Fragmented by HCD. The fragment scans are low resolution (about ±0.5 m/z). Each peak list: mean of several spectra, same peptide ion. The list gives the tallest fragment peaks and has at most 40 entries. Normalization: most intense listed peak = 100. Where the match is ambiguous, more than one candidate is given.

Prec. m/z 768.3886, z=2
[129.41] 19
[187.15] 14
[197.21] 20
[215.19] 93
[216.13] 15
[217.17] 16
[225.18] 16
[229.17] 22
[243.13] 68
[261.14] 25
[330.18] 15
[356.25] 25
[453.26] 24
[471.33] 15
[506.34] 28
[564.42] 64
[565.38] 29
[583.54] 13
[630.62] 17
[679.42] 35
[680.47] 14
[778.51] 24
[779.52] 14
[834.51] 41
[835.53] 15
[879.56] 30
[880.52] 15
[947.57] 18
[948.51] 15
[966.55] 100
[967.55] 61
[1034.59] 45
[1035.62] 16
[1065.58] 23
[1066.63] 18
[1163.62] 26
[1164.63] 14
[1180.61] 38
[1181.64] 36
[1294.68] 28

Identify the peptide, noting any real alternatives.
ELIDVSTVDGFQGR (0.99)

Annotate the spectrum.
| m/z | ion |
|---|---|
| 966.55 | y9 |
| 215.19 | a2 |
| 243.13 | b2 |
| 564.42 | y5 |
| 967.55 | y9 13C |
| 1180.61 | y11 |
| 679.42 | y6 |
| 879.56 | y8 |
| 565.38 | y5 13C |
| 1163.62 | y11-NH3 |
| 356.25 | b3 |
| 778.51 | y7 |
| 453.26 | b4-H2O |
| 1065.58 | y10 |
| 1066.63 | y10 13C |
| 225.18 | b2-H2O |
| 880.52 | y8 13C |
| 471.33 | b4 |
| 779.52 | y7 13C |
| 680.47 | y6 13C |
| 1164.63 | y11-NH3 13C |

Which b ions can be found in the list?
b2, b3 and b4.

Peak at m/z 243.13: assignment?
The peak at m/z 243.13 is assigned to b2, which represents the first 2 residues (EL), charge 1+.